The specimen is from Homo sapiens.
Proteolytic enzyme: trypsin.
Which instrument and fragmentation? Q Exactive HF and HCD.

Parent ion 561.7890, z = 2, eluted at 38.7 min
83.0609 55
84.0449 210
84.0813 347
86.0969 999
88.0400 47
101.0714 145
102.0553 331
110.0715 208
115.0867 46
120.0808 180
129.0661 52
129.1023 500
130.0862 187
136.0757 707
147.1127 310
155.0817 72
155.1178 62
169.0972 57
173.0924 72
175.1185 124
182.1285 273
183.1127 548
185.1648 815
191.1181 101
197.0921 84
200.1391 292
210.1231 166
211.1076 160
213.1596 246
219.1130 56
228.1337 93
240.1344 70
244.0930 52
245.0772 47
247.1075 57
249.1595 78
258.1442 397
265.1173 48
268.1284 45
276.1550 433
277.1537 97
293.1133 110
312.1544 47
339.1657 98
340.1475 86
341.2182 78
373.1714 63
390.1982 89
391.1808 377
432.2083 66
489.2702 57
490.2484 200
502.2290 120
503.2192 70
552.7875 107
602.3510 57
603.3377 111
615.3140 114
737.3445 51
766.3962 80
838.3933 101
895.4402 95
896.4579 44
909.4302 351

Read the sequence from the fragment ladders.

The precursor is at m/z 561.7890, its charge is 2+, and its neutral mass is 1121.563 Da.

y series, read from the C-terminus, beginning at water plus a proton (19.018):
y1 147.1127: +128.0949 = K
y2 276.1550: +129.0423 = E
y3 391.1808: +115.0258 = possibly D
y4 490.2484: +99.0676 = V
y5 603.3377: +113.0893 = L/I
y6 766.3962: +163.0585 = Y
y7 895.4402: +129.0440 = E
End of the y ladder to MH+: 227.13 = a gap consistent with A + R, or L/I + N, or Q + V

The steps fix [gap 227.13]EYLV[gap 115.0258]EK, where a mass stands for residues that they leave open. I and L are not distinguished.

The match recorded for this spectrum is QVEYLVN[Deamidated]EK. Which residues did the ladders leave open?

227.13 Da is QV, whose residues add up to 227.127.
115.0258 Da is N[Deamidated], whose residues add up to 115.027.
The whole peptide comes to 1121.560 Da, against 1121.563 measured.

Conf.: 99%
Fragment assignments:
  84.0449 imm. E-H2O
  84.0813 imm. K-NH3
  86.0969 imm. L/I
  101.0714 a(1)
  102.0553 imm. E
  129.1023 y(1)-H2O
  130.0862 y(1)-NH3
  136.0757 imm. Y
  147.1127 y(1)
  185.1648 int LV-CO
  200.1391 a(2)
  210.1231 b(2)-H2O
  211.1076 b(2)-NH3
  213.1596 int LV
  228.1337 b(2)
  245.0772 int N[Deamidated]E
  249.1595 int YL-CO
  258.1442 y(2)-H2O
  265.1173 int EY-CO
  276.1550 y(2)
  277.1537 int YL
  293.1133 int EY
  339.1657 b(3)-H2O
  340.1475 b(3)-NH3
  373.1714 y(3)-H2O
  391.1808 y(3)
  490.2484 y(4)
  502.2290 b(4)-H2O
  603.3377 y(5)
  615.3140 b(5)-H2O
  766.3962 y(6)
  895.4402 y(7)